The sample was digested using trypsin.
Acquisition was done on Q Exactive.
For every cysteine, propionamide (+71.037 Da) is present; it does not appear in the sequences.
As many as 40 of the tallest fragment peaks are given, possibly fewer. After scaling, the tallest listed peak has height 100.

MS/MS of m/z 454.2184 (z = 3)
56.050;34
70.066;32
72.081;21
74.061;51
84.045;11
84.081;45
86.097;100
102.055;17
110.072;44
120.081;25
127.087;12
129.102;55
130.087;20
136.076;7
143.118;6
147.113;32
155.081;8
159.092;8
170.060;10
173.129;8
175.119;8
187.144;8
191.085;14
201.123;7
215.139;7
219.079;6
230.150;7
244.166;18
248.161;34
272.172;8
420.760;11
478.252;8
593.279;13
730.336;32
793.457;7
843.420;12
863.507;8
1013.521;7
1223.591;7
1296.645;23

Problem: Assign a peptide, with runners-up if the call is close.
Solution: M[Oxidation]AEGIIHDTETK
How sure: 0.99

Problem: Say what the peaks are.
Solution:
147.113: y1
74.061: y1++
248.161: y2
478.252: y4
593.279: y5
730.336: y6
843.420: y7
1013.521: y9
219.079: b2
129.102: y1-H2O
130.087: y1-NH3
230.150: y2-H2O
155.081: b2-CH4SO
191.085: a2
84.045: E-H2O immonium
84.081: K-NH3 immonium
86.097: L/I immonium
102.055: E immonium
110.072: H immonium

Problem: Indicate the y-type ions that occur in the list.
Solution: y1, y2, y4, y5, y6, y7 and y9.